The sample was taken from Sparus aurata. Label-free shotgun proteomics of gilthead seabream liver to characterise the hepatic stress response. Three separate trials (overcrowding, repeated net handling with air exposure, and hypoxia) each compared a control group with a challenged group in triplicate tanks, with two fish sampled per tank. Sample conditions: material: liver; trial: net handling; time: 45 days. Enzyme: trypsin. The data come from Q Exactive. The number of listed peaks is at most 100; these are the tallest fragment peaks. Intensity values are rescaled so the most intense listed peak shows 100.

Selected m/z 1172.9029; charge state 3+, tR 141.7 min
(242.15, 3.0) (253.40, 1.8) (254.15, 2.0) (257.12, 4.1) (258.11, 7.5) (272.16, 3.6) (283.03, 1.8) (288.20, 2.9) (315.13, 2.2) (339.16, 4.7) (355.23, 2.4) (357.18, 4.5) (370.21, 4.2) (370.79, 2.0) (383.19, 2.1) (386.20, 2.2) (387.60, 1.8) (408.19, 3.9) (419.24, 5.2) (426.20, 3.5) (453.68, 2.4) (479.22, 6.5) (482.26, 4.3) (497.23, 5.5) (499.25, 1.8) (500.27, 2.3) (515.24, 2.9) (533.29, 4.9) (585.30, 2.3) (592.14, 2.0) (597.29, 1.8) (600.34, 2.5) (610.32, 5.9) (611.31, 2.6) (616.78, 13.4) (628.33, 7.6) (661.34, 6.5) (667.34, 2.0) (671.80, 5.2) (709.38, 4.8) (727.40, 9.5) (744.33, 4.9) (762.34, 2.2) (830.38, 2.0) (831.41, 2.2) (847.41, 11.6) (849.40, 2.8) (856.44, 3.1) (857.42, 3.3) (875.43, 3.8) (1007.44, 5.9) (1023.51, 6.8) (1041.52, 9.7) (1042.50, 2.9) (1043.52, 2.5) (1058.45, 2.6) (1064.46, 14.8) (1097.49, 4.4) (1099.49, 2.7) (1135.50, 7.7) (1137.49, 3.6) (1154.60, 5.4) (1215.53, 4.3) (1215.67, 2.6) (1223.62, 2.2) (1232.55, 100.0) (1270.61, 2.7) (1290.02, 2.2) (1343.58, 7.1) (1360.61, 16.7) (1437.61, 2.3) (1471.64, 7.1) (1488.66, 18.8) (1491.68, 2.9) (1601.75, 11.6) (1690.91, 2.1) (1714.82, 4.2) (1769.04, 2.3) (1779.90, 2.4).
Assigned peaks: 288.20 -> y2 +IR, 419.24 -> y3 +M, 533.29 -> y4 +N, 661.34 -> y5 +Q, 847.41 -> y7 +GE, 1007.44 -> y8 +C[+57.0215], 1064.46 -> y9 +G, 1135.50 -> y10 +A, 1232.55 -> y11 +P, 616.78 -> y11(2+), 1360.61 -> y12 +Q, 1488.66 -> y13 +Q, 1601.75 -> y14 +I, 1714.82 -> y15 +L, 258.11 -> b2 +EQ, 357.18 -> b3 +V, 515.24 -> b5 +SA, 628.33 -> b6 +L, 727.40 -> b7 +V, 856.44 -> b8 +E, 1041.52 -> b10 +NA, 1154.60 -> b11 +I, 830.38 -> y7-NH3, 1215.53 -> y11-NH3, 1343.58 -> y12-NH3, 671.80 -> y12-H2O(2+), 1471.64 -> y13-NH3, 849.40 -> y15-NH3(2+), 339.16 -> b3-H2O, 426.20 -> b4-H2O, 497.23 -> b5-H2O, 610.32 -> b6-H2O, 709.38 -> b7-H2O, 1023.51 -> b10-H2O, 1223.62 -> b12-H2O, 600.34 -> a6, 242.15 -> internal IQ, 254.15 -> internal SAL-H2O, 257.12 -> internal QQ, 272.16 -> internal SAL, 315.13 -> internal ENA, 355.23 -> internal LIQ, 370.21 -> internal IQQ, 386.20 -> internal QVSA
Best match: EQVSALVENAISGQSMGTLIQQPAGC[+57.0215]GEQNMIR - 0.99
Precursor mass error: +1.8 ppm; Matched intensity: 79%; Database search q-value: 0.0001; From protein: Complement C3-like (LOC115582874, A0A671YQN5); Position in protein: 983-1015; Protein's organism: Sparus aurata